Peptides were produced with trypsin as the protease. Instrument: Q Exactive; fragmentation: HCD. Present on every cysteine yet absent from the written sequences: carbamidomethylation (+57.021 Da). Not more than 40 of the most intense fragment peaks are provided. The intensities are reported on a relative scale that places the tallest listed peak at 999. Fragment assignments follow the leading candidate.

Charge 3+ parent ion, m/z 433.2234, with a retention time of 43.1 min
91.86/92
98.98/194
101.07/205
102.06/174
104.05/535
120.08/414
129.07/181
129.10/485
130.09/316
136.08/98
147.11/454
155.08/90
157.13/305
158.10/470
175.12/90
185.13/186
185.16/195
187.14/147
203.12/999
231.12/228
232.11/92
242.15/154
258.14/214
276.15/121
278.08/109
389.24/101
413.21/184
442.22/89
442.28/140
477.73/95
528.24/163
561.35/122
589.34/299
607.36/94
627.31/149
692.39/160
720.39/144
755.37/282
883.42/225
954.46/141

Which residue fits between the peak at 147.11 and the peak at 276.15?
Observed difference: 129.04. Matching residue: glutamate (E). Residue mass: 129.04.

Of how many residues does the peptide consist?
13 residues long.

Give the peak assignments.
147.11	y1 +K
276.15	y2 +E
413.21	y3 +H
528.24	y4 +D
627.31	y5 +V
755.37	y7 +GA
883.42	y9 +GA
442.22	y9^2+
954.46	y10 +A
477.73	y10^2+
231.12	b2 +MV
129.10	y1-H2O
130.09	y1-NH3
258.14	y2-H2O
203.12	a2
101.07	int. AG-CO
129.07	int. AG
157.13	int. LA-CO
185.13	int. LA
242.15	int. LAG
102.06	immonium E
104.05	immonium M

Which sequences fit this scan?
{"MVLAGAGAVDHEK": "99%"}

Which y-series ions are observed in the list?
y1, y2, y3, y4, y5, y7, y9 and y10.

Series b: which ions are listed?
b2.